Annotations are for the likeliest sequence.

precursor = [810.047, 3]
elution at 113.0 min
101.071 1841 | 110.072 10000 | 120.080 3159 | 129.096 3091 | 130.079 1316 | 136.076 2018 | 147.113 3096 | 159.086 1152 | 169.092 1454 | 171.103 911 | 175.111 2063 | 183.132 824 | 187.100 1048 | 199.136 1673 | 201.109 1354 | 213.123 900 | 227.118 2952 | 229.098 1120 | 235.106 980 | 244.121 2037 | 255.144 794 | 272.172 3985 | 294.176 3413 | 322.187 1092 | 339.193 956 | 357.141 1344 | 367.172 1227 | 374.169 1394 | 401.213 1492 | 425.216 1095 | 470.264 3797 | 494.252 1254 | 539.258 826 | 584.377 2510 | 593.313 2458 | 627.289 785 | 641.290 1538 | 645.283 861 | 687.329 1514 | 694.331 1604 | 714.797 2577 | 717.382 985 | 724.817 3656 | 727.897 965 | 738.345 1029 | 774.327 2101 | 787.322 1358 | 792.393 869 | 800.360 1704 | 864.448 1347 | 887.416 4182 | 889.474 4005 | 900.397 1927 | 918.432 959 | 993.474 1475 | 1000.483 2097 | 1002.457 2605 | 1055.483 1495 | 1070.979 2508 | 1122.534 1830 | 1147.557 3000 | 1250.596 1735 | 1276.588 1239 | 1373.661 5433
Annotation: [(110.07, "imm(H)"), (1373.66, "y11"), (887.42, "y7"), (272.17, "y2"), (120.08, "imm(F)"), (1147.56, "y9"), (1002.46, "y16^2"), (1070.98, "y17^2"), (774.33, "y6"), (1000.48, "y8"), (900.40, "b8-H2O"), (641.29, "b11^2"), (687.33, "y11^2"), (1055.48, "b9"), (401.21, "y3"), (993.47, "y16-H2O^2"), (374.17, "internal-PEF"), (201.11, "y3^2"), (1276.59, "y10"), (425.22, "b4"), (918.43, "b8"), (645.28, "y5"), (539.26, "b5"), (255.14, "y2-NH3")]
Top hit: SSIHNFMTHPEFILEEDEPR (confidence 0.99)
PTMs: none
Molecular formula: C107H158N28O35S
Theoretical neutral mass: 2427.1165 Da
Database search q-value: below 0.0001
Protein: Calcium-transporting ATPase (ATP2B4, A0A1D5PJX0)
Location: 1129-1148
Observed mass: 2427.119 Da

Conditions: Material from Gallus gallus was analysed. Sample conditions: strain: specific-pathogen-free White Leghorn; material: spleen; time: 4 days post-infection. For digestion, trypsin was used. The instrument was Q Exactive.